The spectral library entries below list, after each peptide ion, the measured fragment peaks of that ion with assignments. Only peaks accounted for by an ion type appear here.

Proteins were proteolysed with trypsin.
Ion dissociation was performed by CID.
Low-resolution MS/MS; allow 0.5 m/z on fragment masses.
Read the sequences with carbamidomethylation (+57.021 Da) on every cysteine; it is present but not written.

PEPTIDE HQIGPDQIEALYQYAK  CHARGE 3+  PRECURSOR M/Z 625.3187
445.2; 25 [b8 2+] | 509.4; 32 [y4] | 510.1; 21 [b9 2+] | 545.4; 45 [b10 2+] | 549.7; 31 [y9 2+] | 601.9; 100 [b11 2+]
655.3; 11 [y5-NH3] | 671.6; 13 [y11 2+] | 672.4; 46 [y5] | 683.2; 17 [b12 2+] | 747.4; 21 [b13 2+] | 776.4; 12 [b7]
785.4; 23 [y6] | 786.4; 10 [y6 M+1] | 856.4; 28 [y7] | 864.3; 31 [b15 2+] | 985.4; 11 [y8]
Estimated probability: 99%

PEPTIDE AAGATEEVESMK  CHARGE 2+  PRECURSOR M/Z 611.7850
365.1; 6 [y3] | 494.2; 8 [y4] | 576.1; 38 [y11 2+ or y5-NH3] | 593.0; 100 [y5] | 602.5; 49 [p-H2O 2+] | 722.4; 7 [y6]
729.3; 6 [b8] | 851.5; 13 [y7] | 952.4; 17 [y8]
Estimated probability: 99%

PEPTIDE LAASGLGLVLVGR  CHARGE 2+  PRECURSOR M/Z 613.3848
232.0; 20 [y2] | 331.1; 28 [y3] | 444.3; 44 [y4] | 495.3; 20 [b6-H2O] | 513.2; 28 [b6] | 521.4; 31 [y11 2+]
543.3; 31 [y5] | 570.3; 10 [b7] | 604.3; 100 [p-H2O 2+] | 656.4; 12 [y6] | 665.3; 17 [b8-H2O] | 683.4; 30 [b8]
713.4; 71 [y7] | 714.4; 22 [y7 M+1] | 764.3; 10 [b9-H2O] | 782.5; 16 [b9] | 826.5; 14 [y8] | 883.6; 25 [y9]
895.5; 32 [b10] | 970.6; 25 [y10] | 976.6; 10 [b11-H2O] | 994.6; 35 [b11] | 995.7; 13 [b11 M+1]
Estimated probability: 99%

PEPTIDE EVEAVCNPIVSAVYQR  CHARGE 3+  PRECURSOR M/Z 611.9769
466.2; 40 [y3] | 507.2; 20 [b9 2+] | 528.2; 35 [b5] | 556.2; 51 [b10 2+] | 565.3; 73 [y4] | 566.2; 34 [y4 M+1]
573.9; 18 [y10 2+] | 599.8; 100 [b11 2+] | 626.3; 49 [b12-H2O 2+] | 653.9; 90 [y11 2+] | 684.8; 73 [b13 2+] | 703.6; 31 [y12 2+]
723.3; 42 [y6] | 766.4; 45 [b14 2+] | 802.2; 22 [b7] | 803.4; 23 [y14 2+] | 822.4; 78 [y7]
Estimated probability: 99%